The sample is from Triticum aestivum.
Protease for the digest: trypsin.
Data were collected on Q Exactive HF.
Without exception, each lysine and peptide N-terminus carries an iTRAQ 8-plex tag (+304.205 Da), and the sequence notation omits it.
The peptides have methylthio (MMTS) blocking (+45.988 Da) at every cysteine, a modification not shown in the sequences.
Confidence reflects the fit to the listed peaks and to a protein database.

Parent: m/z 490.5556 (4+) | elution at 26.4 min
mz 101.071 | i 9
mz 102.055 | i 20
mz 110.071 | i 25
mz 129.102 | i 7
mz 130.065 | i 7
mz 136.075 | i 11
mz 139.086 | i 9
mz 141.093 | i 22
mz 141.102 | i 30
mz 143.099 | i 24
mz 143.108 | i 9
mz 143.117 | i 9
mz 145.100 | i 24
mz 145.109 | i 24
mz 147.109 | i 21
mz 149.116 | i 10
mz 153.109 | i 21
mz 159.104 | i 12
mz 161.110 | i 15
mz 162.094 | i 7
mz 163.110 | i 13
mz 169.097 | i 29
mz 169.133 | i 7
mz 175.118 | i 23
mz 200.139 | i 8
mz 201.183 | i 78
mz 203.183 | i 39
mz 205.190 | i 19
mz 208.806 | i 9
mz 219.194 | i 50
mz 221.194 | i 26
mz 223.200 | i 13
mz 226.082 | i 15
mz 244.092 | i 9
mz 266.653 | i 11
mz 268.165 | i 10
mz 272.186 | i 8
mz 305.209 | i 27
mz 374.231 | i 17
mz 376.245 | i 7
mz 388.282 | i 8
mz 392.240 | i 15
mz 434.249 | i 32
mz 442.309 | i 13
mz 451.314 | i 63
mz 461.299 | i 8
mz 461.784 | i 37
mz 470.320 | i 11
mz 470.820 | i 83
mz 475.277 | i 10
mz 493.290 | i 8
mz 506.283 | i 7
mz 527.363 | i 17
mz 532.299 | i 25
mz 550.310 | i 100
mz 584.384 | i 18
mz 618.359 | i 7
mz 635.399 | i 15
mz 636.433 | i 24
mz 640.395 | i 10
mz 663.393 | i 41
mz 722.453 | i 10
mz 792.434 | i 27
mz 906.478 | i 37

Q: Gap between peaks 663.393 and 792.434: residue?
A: Delta = 129.041; match: glutamate (E) (residue mass 129.043).

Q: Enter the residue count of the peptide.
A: Number of residues: 10.

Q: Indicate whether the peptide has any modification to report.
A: The answer is no.

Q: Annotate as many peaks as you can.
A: 550.310 b3, 470.820 y3^2+, 451.314 y1, 663.393 b4, 906.478 b6, 305.209 intact tag, 792.434 b5, 532.299 b3-H2O, 102.055 imm. E, 584.384 y5^2+, 527.363 y4^2+, 635.399 a4, 392.240 b1, 442.309 y2^2+, 640.395 y6-NH3^2+, 475.277 b2-H2O, 493.290 b2

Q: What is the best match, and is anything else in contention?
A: STGIENIGKK
Match confidence: 99%

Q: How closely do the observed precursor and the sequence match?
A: A theoretical m/z of 490.5555 puts the error at +0.2 ppm.

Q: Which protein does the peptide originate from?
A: Ribulose bisphosphate carboxylase/oxygenase activase, chloroplastic (CFC21_052578, A0A9R1G912), residues 353 to 362 (not unique: other genes encoding it, 5).

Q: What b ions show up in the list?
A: b1, b2, b3, b4, b5 and b6.

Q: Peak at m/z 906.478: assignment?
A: Identity of m/z 906.478: b6 - the first 6 residues (STGIEN), charge 1+.